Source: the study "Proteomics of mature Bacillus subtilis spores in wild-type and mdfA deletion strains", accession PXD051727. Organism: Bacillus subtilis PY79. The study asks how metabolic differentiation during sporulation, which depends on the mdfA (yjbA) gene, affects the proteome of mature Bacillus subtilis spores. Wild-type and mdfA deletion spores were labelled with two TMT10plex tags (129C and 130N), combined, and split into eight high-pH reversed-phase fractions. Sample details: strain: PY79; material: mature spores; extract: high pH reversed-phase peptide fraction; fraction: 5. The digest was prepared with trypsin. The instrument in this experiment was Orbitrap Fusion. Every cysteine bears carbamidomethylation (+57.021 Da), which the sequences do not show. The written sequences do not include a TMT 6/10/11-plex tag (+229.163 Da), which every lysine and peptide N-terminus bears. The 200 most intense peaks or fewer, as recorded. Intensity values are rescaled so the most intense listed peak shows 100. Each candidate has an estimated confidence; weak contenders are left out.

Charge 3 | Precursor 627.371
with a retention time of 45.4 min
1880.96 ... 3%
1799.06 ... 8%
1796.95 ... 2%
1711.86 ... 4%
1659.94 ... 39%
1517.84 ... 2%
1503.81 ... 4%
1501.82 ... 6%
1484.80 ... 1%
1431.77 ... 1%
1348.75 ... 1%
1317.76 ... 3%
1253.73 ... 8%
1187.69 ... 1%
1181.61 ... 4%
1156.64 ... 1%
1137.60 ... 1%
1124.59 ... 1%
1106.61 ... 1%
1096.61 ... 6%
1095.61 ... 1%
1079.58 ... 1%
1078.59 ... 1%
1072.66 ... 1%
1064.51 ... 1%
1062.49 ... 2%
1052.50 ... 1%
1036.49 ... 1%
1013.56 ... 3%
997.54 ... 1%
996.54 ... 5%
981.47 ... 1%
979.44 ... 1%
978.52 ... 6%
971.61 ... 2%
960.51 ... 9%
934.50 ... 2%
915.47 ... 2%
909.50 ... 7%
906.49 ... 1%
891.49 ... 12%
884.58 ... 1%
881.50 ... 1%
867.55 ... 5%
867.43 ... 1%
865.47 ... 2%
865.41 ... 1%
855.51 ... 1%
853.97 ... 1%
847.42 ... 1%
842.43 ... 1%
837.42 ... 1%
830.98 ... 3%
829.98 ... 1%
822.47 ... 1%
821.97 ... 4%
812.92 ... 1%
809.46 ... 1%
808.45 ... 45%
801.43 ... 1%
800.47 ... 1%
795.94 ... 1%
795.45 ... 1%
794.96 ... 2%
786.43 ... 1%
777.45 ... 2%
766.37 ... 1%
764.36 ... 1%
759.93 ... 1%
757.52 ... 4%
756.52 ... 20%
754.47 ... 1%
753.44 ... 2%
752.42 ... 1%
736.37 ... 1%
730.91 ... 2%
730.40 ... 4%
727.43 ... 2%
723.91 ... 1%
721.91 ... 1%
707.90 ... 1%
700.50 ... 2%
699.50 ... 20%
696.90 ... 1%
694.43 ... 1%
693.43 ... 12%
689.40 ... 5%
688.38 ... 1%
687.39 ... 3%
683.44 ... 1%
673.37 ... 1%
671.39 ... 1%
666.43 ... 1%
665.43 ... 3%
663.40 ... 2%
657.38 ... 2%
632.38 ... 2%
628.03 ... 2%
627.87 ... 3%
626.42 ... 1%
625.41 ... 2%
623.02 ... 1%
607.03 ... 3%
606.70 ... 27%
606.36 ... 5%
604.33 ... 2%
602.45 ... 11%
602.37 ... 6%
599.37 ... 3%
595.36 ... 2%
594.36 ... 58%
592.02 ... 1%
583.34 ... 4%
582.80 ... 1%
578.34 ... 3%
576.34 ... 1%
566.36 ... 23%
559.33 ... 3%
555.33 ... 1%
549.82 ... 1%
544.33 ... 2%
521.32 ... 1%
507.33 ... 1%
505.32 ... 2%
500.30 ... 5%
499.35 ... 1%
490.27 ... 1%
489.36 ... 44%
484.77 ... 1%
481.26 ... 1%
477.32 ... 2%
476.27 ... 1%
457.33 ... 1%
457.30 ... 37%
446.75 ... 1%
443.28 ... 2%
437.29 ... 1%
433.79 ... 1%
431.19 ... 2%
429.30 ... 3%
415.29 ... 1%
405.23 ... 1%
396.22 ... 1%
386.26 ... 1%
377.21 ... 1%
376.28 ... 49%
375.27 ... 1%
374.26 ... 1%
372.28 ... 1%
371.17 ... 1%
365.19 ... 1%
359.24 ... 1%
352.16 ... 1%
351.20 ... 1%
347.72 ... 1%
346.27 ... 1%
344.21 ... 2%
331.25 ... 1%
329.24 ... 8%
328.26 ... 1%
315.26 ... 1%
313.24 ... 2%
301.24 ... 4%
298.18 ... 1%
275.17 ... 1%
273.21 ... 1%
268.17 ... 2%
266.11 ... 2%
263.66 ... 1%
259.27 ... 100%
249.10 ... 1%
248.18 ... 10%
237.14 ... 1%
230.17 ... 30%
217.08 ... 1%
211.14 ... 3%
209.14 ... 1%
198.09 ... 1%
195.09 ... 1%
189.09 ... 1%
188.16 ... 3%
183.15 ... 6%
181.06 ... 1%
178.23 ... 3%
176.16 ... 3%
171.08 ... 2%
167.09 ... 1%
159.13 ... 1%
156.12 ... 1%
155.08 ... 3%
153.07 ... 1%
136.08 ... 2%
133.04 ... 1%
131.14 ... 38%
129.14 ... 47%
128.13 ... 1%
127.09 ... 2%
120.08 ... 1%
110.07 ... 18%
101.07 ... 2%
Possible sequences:
1. VQHVDTSQGPLLK	99%
Mods: only the fixed ones; Theoretical neutral mass: 1879.0933 Da; Bond coverage: 12 of 12; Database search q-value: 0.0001; Source protein: UPF0699 transmembrane protein YdbS (ydbS, P96615); Location: 103-115
Fragment ions:
m/z 594.36: b3
m/z 376.28: y1
m/z 129.14: reporter ion
m/z 808.45: b5
m/z 489.36: y2
m/z 131.14: reporter ion
m/z 457.30: b2
m/z 230.17: whole tag
m/z 566.36: a3
m/z 699.50: y4
m/z 756.52: y5
m/z 110.07: immonium H
m/z 693.43: b4
m/z 891.49: b6-H2O
m/z 602.45: y3
m/z 329.24: b1
m/z 909.50: b6
m/z 978.52: b7-H2O
m/z 183.15: internal PL-CO
m/z 867.55: y6-NH3
m/z 996.54: b7
m/z 1181.61: b9
m/z 301.24: a1
m/z 757.52: y5 iso1
m/z 665.43: a4
m/z 155.08: internal GP
m/z 429.30: a2
m/z 211.14: internal PL
m/z 971.61: y7
m/z 127.09: internal GP-CO
m/z 101.07: immonium Q
m/z 595.36: b3 iso1
m/z 700.50: y4 iso1
m/z 268.17: internal GPL
m/z 171.08: internal TS-H2O
m/z 217.08: internal DT
m/z 128.13: reporter ion
m/z 582.80: b9-NH3²⁺
m/z 666.43: a4 iso1
m/z 809.46: b5 iso1
m/z 997.54: b7 iso1
m/z 1187.69: y9
m/z 352.16: internal HVD
m/z 1124.59: b8
m/z 365.19: internal QHV
m/z 237.14: internal HV
m/z 1072.66: y8
m/z 884.58: y6
m/z 189.09: internal TS
m/z 209.14: internal HV-CO
m/z 396.22: b5-NH3²⁺
m/z 694.43: b4 iso1